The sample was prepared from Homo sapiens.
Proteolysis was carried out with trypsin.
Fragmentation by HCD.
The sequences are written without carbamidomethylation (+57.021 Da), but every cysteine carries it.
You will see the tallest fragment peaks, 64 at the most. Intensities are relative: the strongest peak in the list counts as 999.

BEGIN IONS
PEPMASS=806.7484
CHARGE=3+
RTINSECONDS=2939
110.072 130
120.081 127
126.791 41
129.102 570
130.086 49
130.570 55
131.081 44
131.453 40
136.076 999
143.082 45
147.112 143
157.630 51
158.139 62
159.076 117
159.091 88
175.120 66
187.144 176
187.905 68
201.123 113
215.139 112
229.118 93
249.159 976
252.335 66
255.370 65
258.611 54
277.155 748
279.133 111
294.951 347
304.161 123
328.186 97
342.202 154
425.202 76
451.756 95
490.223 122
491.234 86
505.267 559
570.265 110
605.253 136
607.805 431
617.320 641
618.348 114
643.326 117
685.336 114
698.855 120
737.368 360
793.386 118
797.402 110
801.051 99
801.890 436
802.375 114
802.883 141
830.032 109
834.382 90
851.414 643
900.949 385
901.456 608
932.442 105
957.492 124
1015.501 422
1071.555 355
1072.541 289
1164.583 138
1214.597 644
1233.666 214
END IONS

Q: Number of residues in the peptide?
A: A total of 22 residues.

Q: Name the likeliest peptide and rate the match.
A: YIIDIVVESTAPAEALKDGEER (0.99)

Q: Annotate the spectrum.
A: y1 (175.120) | y2 (304.161) | y4 (490.223) | y5 (605.253) | y11 (1214.597) | y11++ (607.805) | y12++ (643.326) | y14++ (737.368) | y15++ (801.890) | y16++ (851.414) | y17++ (900.949) | y18++ (957.492) | y20++ (1071.555) | b2 (277.155) | b4 (505.267) | b5 (618.348) | y13-NH3++ (685.336) | y15-NH3++ (793.386) | a2 (249.159) | internal-ID-CO (201.123) | internal-ID (229.118) | internal-DIV (328.186) | internal-IID (342.202) | imm. Y (136.076) | y17++ isotope (901.456)

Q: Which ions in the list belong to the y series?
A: y1, y2, y4, y5, y11, y12, y14, y15, y16, y17, y18 and y20.

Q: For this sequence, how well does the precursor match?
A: The m/z calculates to 806.7515, so the error is -3.8 ppm.

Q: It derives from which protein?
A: S phase cyclin A-associated protein in the endoplasmic reticulum (SCAPER, Q9BY12), residues 844 to 865.

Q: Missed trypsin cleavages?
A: n = 1; after K17.